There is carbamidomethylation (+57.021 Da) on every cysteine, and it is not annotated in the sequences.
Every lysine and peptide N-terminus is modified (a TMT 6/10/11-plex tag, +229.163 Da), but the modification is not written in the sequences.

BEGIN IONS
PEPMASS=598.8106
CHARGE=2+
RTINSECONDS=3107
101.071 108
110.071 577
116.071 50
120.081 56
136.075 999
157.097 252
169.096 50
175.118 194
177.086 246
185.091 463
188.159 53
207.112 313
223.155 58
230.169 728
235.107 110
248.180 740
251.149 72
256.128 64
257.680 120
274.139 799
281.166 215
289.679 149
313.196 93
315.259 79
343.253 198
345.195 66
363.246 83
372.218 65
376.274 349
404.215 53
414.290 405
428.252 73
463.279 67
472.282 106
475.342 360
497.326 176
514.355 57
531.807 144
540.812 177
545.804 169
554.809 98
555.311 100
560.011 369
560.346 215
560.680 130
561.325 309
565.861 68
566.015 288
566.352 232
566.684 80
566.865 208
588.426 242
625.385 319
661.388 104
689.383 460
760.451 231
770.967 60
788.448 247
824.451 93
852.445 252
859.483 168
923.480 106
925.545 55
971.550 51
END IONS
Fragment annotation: Q immonium 101.071; Y immonium 136.075; y2 177.086; cleaved tag 230.169; y3-H2O 256.128; y3 274.139; a1 315.259; b1 343.253; b2 414.290; b3-CH4SO 497.326; b3 561.325; b4-CH4SO 625.385; a4 661.388; b4 689.383; b5-CH4SO 788.448; a5 824.451; b5 852.445; b6-CH4SO 859.483; b6 923.480
Interpretation: LAM(ox)QYAPSA
Posterior probability: 0.99
Monoisotopic mass: 1195.6110 Da
Error: -3.6 ppm
Share of listed intensity explained: 43%
Bonds covered: 7 of 8
Observed mass: 1195.607 Da
Residues the ladder does not order: S8-A9

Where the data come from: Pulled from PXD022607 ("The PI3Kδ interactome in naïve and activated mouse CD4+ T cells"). The biological material was derived from Mus musculus. The sample: material: CD4+ T cell blasts; extract: streptavidin affinity purification; mixed: p110δ-AviTag vs control pull-down, unstimulated vs TCR-stimulated. The protease here was trypsin. Precursors were fragmented using HCD; instrument: Q Exactive Plus.